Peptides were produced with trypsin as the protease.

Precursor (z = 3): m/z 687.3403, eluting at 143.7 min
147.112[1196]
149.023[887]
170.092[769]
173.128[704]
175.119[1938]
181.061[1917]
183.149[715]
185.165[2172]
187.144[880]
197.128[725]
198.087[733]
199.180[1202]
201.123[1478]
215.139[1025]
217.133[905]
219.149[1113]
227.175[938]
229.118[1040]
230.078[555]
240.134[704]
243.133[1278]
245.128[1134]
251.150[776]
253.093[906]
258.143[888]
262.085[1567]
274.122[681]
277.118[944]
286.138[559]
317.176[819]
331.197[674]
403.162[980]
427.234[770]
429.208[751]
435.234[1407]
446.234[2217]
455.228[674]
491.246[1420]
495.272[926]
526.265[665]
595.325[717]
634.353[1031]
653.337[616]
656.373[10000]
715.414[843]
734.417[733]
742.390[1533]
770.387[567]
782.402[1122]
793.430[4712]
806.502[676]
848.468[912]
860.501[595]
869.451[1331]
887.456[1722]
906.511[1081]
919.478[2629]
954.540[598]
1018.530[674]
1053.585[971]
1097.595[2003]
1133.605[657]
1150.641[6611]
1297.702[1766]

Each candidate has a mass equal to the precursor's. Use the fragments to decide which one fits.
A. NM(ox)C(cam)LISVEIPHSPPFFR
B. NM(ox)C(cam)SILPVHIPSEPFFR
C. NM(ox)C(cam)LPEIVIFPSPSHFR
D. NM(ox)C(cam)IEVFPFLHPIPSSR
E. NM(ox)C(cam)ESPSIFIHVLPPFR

D = NM(ox)C(cam)IEVFPFLHPIPSSR. Matched b and y ions by option: 4 for A, 2 for B, 2 for C, 9 for D and 2 for E.

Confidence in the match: very strong
Peak assignments:
| m/z | ion |
|---|---|
| 175.119 | y1 |
| 446.234 | y4 |
| 656.373 | y6 |
| 793.430 | y7 |
| 906.511 | y8 |
| 1053.585 | y9 |
| 1150.641 | y10 |
| 1297.702 | y11 |
| 262.085 | b2 |
| 429.208 | y4-NH3 |
| 1133.605 | y10-NH3 |
| 198.087 | b2-CH4SO |
| 403.162 | internal C(cam)IE |
| 495.272 | internal PFLH |